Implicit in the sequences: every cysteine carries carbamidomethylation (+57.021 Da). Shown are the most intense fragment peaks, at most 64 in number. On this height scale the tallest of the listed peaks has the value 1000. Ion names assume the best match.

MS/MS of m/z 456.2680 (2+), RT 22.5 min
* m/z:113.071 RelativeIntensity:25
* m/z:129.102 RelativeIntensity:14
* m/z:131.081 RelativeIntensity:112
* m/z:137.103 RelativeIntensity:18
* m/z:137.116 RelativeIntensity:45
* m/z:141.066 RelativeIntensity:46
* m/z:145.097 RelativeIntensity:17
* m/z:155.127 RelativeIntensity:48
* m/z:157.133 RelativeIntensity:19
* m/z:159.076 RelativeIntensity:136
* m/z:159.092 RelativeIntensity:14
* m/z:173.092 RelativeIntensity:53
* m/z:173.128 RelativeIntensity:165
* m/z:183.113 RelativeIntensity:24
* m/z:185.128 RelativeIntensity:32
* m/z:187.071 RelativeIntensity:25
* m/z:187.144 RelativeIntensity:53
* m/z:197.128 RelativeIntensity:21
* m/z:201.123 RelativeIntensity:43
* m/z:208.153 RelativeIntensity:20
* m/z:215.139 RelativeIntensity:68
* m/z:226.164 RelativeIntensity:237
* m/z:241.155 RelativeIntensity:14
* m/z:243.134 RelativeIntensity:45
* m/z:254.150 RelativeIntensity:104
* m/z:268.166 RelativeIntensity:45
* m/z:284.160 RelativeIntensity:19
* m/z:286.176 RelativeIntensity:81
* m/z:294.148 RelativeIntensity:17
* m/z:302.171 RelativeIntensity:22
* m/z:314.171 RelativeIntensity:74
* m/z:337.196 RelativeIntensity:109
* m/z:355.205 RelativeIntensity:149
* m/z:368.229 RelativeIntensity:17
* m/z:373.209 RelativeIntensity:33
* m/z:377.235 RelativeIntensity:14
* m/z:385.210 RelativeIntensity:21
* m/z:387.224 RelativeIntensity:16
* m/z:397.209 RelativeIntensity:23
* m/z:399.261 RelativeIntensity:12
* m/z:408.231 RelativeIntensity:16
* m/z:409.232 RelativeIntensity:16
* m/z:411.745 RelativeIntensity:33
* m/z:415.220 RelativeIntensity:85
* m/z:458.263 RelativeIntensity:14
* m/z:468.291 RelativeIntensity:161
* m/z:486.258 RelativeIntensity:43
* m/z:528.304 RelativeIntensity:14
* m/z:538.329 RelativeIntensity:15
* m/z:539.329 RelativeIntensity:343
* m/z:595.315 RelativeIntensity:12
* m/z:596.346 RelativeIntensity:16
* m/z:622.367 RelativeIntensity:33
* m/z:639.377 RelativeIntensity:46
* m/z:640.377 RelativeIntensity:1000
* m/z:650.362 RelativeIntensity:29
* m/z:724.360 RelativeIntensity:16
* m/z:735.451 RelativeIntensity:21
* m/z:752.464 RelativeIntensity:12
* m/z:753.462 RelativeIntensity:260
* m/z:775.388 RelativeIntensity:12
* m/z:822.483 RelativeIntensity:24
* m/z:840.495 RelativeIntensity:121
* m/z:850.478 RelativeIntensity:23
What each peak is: 155.127 -> y1; 226.164 -> y2; 355.205 -> y3; 468.291 -> y4; 539.329 -> y5; 640.377 -> y6; 753.462 -> y7; 377.235 -> y7 2+; 840.495 -> y8; 159.076 -> b2; 373.209 -> b4; 137.116 -> y1-H2O; 208.153 -> y2-H2O; 337.196 -> y3-H2O; 622.367 -> y6-H2O; 735.451 -> y7-H2O; 368.229 -> y7-H2O 2+; 822.483 -> y8-H2O; 411.745 -> y8-H2O 2+; 141.066 -> b2-H2O; 254.150 -> b3-H2O; 131.081 -> a2; 145.097 -> int(TA-CO); 157.133 -> int(AL-CO); 173.092 -> int(TA); 173.128 -> int(SI-CO); 183.113 -> int(SI-H2O); 185.128 -> int(AL); 187.144 -> int(IT-CO); 197.128 -> int(IT-H2O); 201.123 -> int(SI); 215.139 -> int(IT); 243.134 -> int(LE); 268.166 -> int(ITA-H2O); 284.160 -> int(SIT-H2O); 286.176 -> int(ITA); 302.171 -> int(SIT); 314.171 -> int(ALE); 385.210 -> int(ALEA); 399.261 -> int(ITAL); 415.220 -> int(TALE)
Match: ASITALEAK[Label:13C(6)15N(2)]
Match probability: 99%
Modifications: a heavy SILAC label on K9; Chemical formula: C33[13C]6H70N8[15N]2O14; Explained intensity: 90%; Bond coverage: 8 of 8; Taxon: Homo sapiens; Observed mass: 910.521 Da

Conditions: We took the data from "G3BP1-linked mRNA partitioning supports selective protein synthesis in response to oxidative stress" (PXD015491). Sample origin: Homo sapiens. Recorded for this sample: strain: PC-3; material: cells; extract: streptavidin pull-down of APEX-biotinylated proteins; silac mix: light empty-vector APEX control and heavy APEX-G3BP1. Enzyme: trypsin. Run on Orbitrap Fusion Lumos, fragmented with HCD.